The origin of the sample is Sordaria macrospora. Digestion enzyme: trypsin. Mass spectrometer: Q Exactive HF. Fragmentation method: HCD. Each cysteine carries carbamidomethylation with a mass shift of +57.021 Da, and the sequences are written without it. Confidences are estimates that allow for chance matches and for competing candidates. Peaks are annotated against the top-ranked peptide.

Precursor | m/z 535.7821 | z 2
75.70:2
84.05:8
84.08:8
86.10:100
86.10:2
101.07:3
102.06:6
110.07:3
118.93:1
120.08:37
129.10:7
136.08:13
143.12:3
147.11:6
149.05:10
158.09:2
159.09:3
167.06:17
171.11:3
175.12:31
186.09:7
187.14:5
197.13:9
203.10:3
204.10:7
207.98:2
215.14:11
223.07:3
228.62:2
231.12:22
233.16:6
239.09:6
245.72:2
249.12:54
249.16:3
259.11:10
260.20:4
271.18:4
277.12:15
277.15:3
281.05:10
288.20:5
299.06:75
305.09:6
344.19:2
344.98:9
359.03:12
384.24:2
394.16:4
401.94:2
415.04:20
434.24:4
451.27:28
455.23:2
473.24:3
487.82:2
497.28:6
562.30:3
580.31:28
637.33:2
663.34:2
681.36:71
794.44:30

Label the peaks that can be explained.
ion	m/z
y1	175.12
y2	288.20
y3	451.27
y4	580.31
y5	681.36
y6	794.44
b2	277.12
y1-NH3	158.09
y2-NH3	271.18
y3-NH3	434.24
y4-H2O	562.30
y5-H2O	663.34
b2-H2O	259.11
b4-H2O	473.24
a1	102.06
a2	249.12
internal IT-CO	187.14
internal IT-H2O	197.13
internal IT	215.14
internal TEY	394.16
Imm-E-H2O	84.05
Imm-L/I	86.10
Imm-F	120.08
Imm-Y	136.08

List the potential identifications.
EFITEYIR
Match confidence: very strong

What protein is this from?
ethanolamine kinase (SMACR_04292, A0A8S9A210), residues 337 to 344.

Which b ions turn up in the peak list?
b2.